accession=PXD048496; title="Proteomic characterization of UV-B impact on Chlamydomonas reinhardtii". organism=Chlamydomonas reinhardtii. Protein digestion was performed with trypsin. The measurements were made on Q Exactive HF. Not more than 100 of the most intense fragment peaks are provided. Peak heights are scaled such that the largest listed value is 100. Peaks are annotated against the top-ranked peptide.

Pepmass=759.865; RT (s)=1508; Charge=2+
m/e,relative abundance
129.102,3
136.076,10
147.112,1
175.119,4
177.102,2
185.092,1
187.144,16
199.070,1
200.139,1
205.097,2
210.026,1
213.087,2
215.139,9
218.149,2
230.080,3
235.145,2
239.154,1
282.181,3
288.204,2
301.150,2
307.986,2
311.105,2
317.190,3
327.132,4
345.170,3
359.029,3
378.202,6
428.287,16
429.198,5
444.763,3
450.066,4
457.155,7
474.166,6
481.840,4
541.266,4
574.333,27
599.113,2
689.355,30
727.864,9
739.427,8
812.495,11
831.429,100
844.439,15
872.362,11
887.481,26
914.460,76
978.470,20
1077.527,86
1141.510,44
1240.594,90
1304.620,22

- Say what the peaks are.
  y1 +R	175.12
y3 +AA	317.19
y6 +SVA	574.33
y7 +D	689.36
y9 +AA	831.43
y10 +M(ox)	978.47
y11 +Y	1141.51
b2 +TI	215.14
b3 +Y	378.20
b4 +Y	541.27
y11-CH4SO	1077.53
y12-CH4SO	1240.59
a2	187.14
precursor-CH4SO²⁺	727.86
internal YM(ox)	311.11
internal YY	327.13
internal YYM(ox)	474.17
imm. Y	136.08

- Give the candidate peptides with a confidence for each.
  TIYYM(ox)AADSVAAAR [high, 99%]